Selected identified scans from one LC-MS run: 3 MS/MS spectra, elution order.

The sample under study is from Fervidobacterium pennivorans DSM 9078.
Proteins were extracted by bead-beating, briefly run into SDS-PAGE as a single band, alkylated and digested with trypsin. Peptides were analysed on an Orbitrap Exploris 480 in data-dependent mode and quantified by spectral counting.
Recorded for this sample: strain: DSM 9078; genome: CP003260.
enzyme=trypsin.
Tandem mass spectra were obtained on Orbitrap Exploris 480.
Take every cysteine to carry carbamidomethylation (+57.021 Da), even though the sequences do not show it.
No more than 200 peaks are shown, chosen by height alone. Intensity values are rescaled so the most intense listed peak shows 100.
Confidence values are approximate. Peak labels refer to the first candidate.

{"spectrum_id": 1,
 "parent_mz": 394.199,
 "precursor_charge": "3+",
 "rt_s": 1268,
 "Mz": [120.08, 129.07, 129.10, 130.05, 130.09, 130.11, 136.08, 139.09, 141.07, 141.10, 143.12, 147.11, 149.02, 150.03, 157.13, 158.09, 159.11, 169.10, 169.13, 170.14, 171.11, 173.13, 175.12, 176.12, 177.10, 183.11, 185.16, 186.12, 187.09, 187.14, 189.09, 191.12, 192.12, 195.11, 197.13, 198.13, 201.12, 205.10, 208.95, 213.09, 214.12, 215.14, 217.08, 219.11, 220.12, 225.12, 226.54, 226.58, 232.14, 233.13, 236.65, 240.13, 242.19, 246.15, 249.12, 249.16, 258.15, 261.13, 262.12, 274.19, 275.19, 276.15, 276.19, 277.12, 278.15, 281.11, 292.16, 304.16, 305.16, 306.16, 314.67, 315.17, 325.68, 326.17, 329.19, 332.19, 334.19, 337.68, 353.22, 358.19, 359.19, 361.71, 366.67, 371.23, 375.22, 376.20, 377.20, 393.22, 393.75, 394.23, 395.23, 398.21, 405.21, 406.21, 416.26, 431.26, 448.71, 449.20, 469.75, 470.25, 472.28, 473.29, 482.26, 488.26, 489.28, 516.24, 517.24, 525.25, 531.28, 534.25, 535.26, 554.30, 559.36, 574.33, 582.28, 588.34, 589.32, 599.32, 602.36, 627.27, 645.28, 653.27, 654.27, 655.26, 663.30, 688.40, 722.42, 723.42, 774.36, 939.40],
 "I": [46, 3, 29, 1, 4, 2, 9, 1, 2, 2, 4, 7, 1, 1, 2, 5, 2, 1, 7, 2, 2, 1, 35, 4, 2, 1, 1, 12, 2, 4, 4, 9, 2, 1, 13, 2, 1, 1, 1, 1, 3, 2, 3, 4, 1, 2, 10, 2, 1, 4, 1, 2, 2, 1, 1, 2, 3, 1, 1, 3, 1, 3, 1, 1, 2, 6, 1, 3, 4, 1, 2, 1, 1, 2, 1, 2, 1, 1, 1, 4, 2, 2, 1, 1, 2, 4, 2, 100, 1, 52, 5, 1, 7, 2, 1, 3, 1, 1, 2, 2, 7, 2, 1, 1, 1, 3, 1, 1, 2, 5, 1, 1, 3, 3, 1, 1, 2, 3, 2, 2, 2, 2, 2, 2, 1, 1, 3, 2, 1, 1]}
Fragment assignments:
120.08  imm F
158.09  y1-NH3
175.12  y1
176.12  y1 isotope
242.19  b2
304.16  y2
315.17  b5-H2O++
353.22  b3-H2O
371.23  b3
405.21  y3
406.21  y3 isotope
516.24  y4-H2O
517.24  y4-H2O isotope
525.25  y8-H2O++
534.25  y4
535.26  y4 isotope
645.28  y5-H2O
939.40  y7
Peptide: LKEFEETER (0.99)
Calculated mass: 1179.5772 Da; Protein match: DNA mismatch repair protein MutS (mutS, H9UDG6); Position in protein: 446-454; Precursor neutral mass: 1179.575 Da

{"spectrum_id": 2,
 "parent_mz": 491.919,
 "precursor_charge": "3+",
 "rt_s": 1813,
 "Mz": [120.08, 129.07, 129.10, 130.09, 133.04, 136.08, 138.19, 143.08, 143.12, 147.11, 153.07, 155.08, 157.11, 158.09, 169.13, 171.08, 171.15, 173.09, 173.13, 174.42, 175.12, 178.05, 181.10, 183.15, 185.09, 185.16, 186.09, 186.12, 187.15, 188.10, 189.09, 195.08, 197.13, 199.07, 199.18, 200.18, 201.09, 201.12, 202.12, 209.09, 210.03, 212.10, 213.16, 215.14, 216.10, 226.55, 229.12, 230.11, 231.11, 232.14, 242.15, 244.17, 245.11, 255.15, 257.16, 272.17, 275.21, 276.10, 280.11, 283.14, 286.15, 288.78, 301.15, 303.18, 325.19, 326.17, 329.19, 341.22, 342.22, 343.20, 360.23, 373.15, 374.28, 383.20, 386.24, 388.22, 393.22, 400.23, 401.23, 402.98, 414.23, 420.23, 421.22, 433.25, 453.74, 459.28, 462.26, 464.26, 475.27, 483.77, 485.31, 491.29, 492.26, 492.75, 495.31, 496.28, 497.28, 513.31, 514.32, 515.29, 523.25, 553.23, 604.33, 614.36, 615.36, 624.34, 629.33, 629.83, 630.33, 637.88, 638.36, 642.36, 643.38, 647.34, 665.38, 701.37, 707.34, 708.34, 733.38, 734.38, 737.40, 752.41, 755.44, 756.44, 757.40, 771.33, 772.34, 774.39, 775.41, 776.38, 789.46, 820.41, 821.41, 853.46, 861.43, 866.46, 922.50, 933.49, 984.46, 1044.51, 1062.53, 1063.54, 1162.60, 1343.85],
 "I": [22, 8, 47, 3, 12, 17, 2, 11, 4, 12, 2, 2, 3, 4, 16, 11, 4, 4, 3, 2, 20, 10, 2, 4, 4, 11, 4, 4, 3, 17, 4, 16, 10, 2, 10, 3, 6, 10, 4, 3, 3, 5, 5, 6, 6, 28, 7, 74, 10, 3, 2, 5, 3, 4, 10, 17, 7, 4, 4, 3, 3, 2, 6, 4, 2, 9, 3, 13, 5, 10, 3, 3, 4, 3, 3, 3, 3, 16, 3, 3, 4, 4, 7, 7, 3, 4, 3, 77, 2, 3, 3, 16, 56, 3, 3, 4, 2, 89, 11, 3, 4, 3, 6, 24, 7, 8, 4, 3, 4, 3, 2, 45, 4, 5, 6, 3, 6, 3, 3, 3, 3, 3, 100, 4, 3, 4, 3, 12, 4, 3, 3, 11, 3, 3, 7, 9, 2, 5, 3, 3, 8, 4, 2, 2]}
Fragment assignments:
129.10  y1-H2O
130.09  y1-NH3
147.11  y1
188.10  a2
199.07  b2-NH3
216.10  b2
275.21  y2
374.28  y3
523.25  b5-H2O
604.33  y5
733.38  y6
820.41  y7
933.49  y8
1044.51  y9-H2O
1062.53  y9
1063.54  y9 isotope
Peptide: NTPVELSEDDVKK (0.90)
Calculated mass: 1472.7359 Da; Protein match: Uridine kinase (Ferpe_0373, H9UAH0); Position in protein: 111-123; Precursor neutral mass: 1472.735 Da
Probably mixed in: TQIEPIAGR, 2+, precursor 492.78. Ions: y1 175.12, b2 230.11, y2 232.14, y3 303.18, b3 343.20, y5 513.31, y6 642.36, y7 755.44

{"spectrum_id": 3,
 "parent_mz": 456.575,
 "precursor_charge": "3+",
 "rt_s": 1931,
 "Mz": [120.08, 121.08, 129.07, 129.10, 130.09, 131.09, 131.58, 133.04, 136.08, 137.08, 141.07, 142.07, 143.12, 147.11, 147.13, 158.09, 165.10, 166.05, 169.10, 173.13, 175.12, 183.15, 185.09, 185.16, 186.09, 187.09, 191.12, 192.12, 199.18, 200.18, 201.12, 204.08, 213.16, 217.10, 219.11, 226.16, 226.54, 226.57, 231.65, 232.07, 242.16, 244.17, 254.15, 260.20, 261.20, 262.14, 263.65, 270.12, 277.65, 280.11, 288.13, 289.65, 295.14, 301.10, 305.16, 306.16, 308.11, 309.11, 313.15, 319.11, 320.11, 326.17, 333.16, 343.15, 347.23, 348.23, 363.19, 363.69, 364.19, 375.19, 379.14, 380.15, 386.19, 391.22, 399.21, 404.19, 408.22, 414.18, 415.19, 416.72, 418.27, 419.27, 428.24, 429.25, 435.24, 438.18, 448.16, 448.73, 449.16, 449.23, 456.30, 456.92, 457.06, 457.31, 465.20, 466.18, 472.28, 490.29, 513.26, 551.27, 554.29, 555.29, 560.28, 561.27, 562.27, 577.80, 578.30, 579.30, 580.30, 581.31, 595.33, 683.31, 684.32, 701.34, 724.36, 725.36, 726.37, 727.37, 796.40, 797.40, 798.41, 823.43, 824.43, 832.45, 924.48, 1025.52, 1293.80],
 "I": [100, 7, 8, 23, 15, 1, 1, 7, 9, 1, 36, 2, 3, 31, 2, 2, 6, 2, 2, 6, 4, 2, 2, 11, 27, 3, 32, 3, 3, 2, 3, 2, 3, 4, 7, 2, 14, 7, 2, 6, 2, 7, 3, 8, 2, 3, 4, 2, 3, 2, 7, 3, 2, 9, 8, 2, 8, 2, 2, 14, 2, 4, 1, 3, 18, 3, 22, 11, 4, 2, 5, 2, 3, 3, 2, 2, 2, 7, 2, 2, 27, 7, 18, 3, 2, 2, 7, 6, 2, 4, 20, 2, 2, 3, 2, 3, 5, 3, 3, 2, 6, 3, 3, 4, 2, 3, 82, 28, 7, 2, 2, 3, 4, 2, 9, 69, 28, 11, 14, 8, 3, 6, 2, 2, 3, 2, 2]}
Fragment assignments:
129.10  y1-H2O
130.09  y1-NH3
131.09  y1-NH3 isotope
147.11  y1
262.14  y2
277.65  b4++
391.22  b6++
399.21  y7-NH3++
435.24  p-CH4SO+++
448.73  b7++
449.23  b7++ isotope
472.28  y4
490.29  b4-CH4SO
554.29  b4
555.29  b4 isotope
684.32  y6-NH3
Peptide: M[Oxidation]RIHINDPLDK (0.90)
Calculated mass: 1366.7027 Da; Protein match: Phosphoglycerate dehydrogenase-like oxidoreductase (Ferpe_0341, H9UAD9); Position in protein: 1-11; Precursor neutral mass: 1366.703 Da
Probably mixed in: GGAFCASIK, 2+, precursor 455.73. Ions: b3 186.09, y2 260.20, b4 333.16, y3 347.23, y4 418.27, y5 578.30, y6 725.36, y7 796.40